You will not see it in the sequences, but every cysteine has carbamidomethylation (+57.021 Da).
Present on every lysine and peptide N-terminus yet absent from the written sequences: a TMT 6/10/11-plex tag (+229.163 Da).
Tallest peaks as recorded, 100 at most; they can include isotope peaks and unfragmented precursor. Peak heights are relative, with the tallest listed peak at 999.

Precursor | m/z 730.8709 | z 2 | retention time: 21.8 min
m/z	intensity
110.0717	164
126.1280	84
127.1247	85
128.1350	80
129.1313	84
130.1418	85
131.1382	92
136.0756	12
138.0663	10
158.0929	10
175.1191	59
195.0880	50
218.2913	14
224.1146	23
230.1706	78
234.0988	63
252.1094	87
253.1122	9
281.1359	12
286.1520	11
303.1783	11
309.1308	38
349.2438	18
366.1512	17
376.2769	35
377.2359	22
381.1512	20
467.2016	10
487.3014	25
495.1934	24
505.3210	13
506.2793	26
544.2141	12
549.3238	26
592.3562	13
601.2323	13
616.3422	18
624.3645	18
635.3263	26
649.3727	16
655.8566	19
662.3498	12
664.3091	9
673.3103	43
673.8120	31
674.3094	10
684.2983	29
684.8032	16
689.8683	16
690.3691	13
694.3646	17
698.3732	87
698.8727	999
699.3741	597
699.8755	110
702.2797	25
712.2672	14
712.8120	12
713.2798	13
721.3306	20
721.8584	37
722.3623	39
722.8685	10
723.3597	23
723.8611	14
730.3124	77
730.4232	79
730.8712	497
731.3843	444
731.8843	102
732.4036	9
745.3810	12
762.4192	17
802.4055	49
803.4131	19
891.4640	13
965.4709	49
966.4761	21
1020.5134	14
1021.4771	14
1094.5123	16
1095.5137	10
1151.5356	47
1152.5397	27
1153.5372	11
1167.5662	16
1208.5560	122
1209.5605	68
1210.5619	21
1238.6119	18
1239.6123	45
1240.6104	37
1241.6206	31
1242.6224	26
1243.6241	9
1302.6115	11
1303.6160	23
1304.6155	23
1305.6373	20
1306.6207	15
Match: FEESM(+15.99)SEK 90%
Mods: oxidation on M5 | Molecular formula: C57[13C]8H103N11[15N]2O22S | Calculated mass: 1459.7270 Da | Error: +0.1 ppm | Matched intensity: 55% | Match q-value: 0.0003 | Protein match: Golgi apparatus protein 1 (Glg1, Q62638) | Location: 335-342 | Taxon: Rattus norvegicus | Neutral mass: 1459.727 Da
Peak identities: tag reporter at 126.1280; tag reporter at 127.1247; tag reporter at 128.1350; tag reporter at 129.1313; tag reporter at 130.1418; tag reporter at 131.1382; tag ion at 230.1706; a1 at 349.2438; y1 at 376.2769; b1 at 377.2359; y2-H2O at 487.3014; y2 at 505.3210; b2 at 506.2793; y3 at 592.3562; b3 at 635.3263; a4 at 694.3646; parent-CH4SO²⁺ at 698.8727; parent-CH4SO²⁺ M+1 at 699.3741; parent-CH4SO²⁺ M+2 at 699.8755; parent-H2O²⁺ at 721.8584; b4 at 722.3623; b4 M+1 at 723.3597; parent²⁺ at 730.8712; y5-CH4SO at 762.4192; y6-CH4SO at 891.4640; y7-CH4SO at 1020.5134; b7-CH4SO at 1021.4771

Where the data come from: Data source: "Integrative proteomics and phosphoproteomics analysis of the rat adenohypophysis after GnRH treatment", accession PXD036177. In terms of species, the sample is from Rattus norvegicus. Experimental condition: material: adenohypophysis; multiplexed conditions: negative control and GnRH (gonadorelin) treated. Digestion of the proteins employed trypsin. Spectra from Q Exactive HF, fragmentation method HCD.